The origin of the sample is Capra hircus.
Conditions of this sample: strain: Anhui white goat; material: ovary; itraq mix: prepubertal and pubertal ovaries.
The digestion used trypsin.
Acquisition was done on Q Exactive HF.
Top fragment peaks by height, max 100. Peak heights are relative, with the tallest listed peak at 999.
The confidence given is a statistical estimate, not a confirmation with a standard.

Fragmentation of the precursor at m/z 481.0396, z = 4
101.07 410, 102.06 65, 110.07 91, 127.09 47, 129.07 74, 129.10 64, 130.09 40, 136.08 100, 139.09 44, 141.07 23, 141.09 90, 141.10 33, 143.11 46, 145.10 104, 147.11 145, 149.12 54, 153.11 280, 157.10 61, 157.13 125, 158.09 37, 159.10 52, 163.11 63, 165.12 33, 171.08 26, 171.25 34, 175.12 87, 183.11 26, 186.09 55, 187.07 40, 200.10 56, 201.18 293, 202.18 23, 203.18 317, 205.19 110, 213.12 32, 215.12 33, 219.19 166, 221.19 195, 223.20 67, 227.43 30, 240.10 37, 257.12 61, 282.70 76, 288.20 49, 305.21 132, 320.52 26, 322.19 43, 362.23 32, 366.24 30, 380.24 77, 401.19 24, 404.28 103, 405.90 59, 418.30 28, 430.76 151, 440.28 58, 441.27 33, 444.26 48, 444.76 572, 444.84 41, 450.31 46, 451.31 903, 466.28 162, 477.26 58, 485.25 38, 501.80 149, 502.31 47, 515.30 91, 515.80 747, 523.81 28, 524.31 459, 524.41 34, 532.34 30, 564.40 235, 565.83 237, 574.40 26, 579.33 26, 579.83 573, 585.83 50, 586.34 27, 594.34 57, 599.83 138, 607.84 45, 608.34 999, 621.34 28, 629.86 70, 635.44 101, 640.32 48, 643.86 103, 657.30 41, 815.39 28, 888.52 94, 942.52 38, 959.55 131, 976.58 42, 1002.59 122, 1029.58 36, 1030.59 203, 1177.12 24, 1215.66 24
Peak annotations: 451.31 is y1, 564.40 is y2, 282.70 is y2^2+, 635.44 is y3, 418.30 is b1, 574.40 is b2, 380.24 is b4^2+, 888.52 is b5, 444.76 is b5^2+, 959.55 is b6, 1030.59 is b7, 515.80 is b7^2+, 579.83 is b8^2+, 608.34 is b9^2+, 643.86 is b10^2+, 942.52 is b6-NH3, 599.83 is b9-NH3^2+, 1002.59 is a7, 129.07 is int(GA), 158.09 is int(GQ-CO), 186.09 is int(GQ), 200.10 is int(AQ), 257.12 is int(AQG), 101.07 is imm Q, 102.06 is imm E, 305.21 is whole tag
ID: [+304.2054]-LRGQEAAQGAALK[+304.2054]
Confidence in the match: near certain
Alternatives: -
Modified residues: an iTRAQ 8-plex tag on the N-terminus and an iTRAQ 8-plex tag on K13; Chemical formula: C69[13C]14H145N25[15N]2O24; Calculated mass: 1920.1366 Da; Precursor mass error: -3.8 ppm; Intensity explained: 52%; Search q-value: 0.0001; Residues whose order the peaks leave open: G3-Q4